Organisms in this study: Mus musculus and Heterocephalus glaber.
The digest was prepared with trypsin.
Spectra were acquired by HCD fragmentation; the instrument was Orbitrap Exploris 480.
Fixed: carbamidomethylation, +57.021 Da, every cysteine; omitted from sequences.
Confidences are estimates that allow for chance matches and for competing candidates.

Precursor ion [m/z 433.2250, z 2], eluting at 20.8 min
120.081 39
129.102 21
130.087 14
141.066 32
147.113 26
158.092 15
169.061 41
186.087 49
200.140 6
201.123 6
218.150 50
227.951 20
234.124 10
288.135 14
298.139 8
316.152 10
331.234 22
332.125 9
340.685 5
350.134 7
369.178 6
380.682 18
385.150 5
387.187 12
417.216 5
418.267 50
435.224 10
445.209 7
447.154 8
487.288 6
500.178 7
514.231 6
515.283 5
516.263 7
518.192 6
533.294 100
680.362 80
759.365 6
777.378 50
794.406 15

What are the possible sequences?
ANFN(+0.98)SIAK, confident, 99%

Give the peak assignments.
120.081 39 immonium F
129.102 21 y1-H2O
130.087 14 y1-NH3
141.066 32 unknown
147.113 26 y1
158.092 15 a2
169.061 41 b2-NH3
186.087 49 b2
200.140 6 y2-H2O
201.123 6 y2-NH3
218.150 50 y2
227.951 20 unknown
234.124 10 unknown
288.135 14 unknown
298.139 8 N(+0.98)SI-H2O internal
316.152 10 N(+0.98)SI internal
331.234 22 y3
332.125 9 FN(+0.98)S-H2O internal
340.685 5 y6^2
350.134 7 FN(+0.98)S internal
369.178 6 unknown
380.682 18 unknown
385.150 5 unknown
387.187 12 N(+0.98)SIA internal
417.216 5 unknown
418.267 50 y4
435.224 10 unknown
445.209 7 unknown
447.154 8 unknown
487.288 6 unknown
500.178 7 unknown
514.231 6 unknown
515.283 5 y5-H2O
516.263 7 y5-NH3
518.192 6 b5-NH3
533.294 100 y5
680.362 80 y6
759.365 6 unknown
777.378 50 y7-NH3
794.406 15 y7